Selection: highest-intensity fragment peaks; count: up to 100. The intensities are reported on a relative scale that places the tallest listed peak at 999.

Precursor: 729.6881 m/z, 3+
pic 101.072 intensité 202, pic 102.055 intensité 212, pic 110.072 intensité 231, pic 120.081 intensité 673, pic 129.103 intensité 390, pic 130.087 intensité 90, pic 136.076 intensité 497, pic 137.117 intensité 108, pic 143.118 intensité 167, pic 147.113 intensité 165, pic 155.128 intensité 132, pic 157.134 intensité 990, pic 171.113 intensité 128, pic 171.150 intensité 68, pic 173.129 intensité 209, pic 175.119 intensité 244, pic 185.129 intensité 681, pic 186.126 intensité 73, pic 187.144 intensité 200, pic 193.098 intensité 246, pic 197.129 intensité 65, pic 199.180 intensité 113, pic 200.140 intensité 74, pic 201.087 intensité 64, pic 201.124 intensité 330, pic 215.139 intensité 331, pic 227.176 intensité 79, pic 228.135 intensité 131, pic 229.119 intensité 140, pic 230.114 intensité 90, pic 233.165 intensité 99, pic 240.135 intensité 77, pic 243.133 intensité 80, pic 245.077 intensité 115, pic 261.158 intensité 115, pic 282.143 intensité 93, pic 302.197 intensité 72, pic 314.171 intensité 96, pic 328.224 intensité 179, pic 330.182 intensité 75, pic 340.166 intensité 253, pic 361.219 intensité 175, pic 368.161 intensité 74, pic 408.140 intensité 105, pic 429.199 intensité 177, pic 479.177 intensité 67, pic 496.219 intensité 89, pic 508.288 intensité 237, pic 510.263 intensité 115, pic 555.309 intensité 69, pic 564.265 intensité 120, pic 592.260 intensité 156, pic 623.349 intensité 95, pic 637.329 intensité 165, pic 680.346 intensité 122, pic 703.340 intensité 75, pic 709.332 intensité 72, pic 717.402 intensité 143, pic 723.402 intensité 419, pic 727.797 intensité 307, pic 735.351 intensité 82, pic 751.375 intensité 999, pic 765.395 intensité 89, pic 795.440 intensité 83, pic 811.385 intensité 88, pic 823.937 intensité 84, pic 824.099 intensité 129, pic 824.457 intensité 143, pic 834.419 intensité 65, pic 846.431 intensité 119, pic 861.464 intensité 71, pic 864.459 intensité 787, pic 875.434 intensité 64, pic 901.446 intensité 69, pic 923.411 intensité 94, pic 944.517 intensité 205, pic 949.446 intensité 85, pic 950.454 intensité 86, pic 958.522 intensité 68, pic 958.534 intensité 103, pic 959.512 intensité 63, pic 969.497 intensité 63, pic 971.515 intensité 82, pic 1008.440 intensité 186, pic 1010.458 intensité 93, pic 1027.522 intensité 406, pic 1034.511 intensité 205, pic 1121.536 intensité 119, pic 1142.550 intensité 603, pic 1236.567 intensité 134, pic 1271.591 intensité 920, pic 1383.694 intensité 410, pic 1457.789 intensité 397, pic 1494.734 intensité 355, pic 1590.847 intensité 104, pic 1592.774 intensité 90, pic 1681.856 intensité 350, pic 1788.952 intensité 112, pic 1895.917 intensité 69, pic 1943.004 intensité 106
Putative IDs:
#1 (+57.02)-YFQVGTVVDSPIDFYHSR: 35%
#2 something unlisted: 65%
Precursor neutral mass: 2186.042 Da
Fragment matches: 101.072 Imm-Q, 110.072 Imm-H, 120.081 Imm-F, 136.076 Imm-Y, 175.119 y(1), 193.098 a(1), 340.166 a(2), 368.161 b(2), 496.219 b(3), 735.351 b(6)-H2O, 834.419 b(7)-H2O, 846.431 y(15)(2+), 901.446 y(16)-H2O(2+), 1034.511 y(8), 1121.536 y(9), 1236.567 y(10), 1592.774 y(14)

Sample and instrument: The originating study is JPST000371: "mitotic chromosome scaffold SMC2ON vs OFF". The specimen is from Gallus gallus. Mitotic chromosome scaffolds isolated from SILAC-labelled cells with SMC2 on or off, mixed, digested and analysed by LC-MS/MS with HCD on an LTQ Orbitrap Velos. Recorded for this sample: material: mitotic chromosome scaffold; silac mix: SMC2 on versus SMC2 off. Proteins were proteolysed with trypsin. Instrument = LTQ Orbitrap Velos.